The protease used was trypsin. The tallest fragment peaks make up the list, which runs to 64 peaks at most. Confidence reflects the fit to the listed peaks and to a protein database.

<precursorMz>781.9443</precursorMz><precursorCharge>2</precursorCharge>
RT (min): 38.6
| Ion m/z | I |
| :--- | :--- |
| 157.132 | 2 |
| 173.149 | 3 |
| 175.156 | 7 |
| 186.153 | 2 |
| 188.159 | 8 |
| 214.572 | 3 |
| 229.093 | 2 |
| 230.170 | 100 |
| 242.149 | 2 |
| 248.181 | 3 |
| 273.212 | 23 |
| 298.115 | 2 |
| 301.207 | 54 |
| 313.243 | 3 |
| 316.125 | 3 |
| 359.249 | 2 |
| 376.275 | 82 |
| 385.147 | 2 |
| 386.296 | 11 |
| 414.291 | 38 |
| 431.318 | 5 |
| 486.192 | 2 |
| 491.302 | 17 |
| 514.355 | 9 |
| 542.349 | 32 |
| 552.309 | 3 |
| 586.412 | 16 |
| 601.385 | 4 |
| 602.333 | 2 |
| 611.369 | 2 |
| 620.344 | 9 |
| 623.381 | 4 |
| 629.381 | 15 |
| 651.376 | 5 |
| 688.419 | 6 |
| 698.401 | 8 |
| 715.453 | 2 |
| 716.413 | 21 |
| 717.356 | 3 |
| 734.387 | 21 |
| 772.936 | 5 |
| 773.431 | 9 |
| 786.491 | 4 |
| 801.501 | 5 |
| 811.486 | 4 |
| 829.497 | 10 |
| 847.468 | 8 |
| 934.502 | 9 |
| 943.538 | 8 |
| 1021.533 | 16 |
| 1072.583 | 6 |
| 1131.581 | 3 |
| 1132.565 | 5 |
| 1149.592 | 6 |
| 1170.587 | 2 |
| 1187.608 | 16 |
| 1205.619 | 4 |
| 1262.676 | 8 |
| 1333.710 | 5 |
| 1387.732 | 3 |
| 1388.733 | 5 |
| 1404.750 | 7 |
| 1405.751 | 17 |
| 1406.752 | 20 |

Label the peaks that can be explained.
y1 +K[TMT6plex] = 376.275, y2 +D = 491.302, y3 +E = 620.344, y4 +N = 734.387, y5 +I = 847.468, y6 +S = 934.502, y7 +S = 1021.533, y8 +Q = 1149.592, y9 +L = 1262.676, b1 +[TMT6plex]-A = 301.207, b2 +L = 414.291, b3 +Q = 542.349, b4 +S = 629.381, b5 +S = 716.413, b6 +I = 829.497, b7 +N = 943.538, b8 +E = 1072.583, b9 +D = 1187.608, y1-NH3 = 359.249, y3-H2O = 602.333, y4-NH3 = 717.356, y8-H2O = 1131.581, y8-NH3 = 1132.565, b4-H2O = 611.369, b5-H2O = 698.401, b6-H2O = 811.486, b9-NH3 = 1170.587, a1 = 273.212, a2 = 386.296, a3 = 514.355, a4 = 601.385, a5 = 688.419, a6 = 801.501, p-H2O^2+ = 772.936, p-NH3^2+ = 773.431, int. LQ = 242.149, intact tag = 230.170

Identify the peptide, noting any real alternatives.
  [TMT6plex]-ALQSSINEDK[TMT6plex] (99%)

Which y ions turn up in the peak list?
y1, y2, y3, y4, y5, y6, y7, y8 and y9.

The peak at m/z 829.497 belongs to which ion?
For m/z 829.497, the assignment is b6: the first 6 residues (ALQSSI), charge 1+.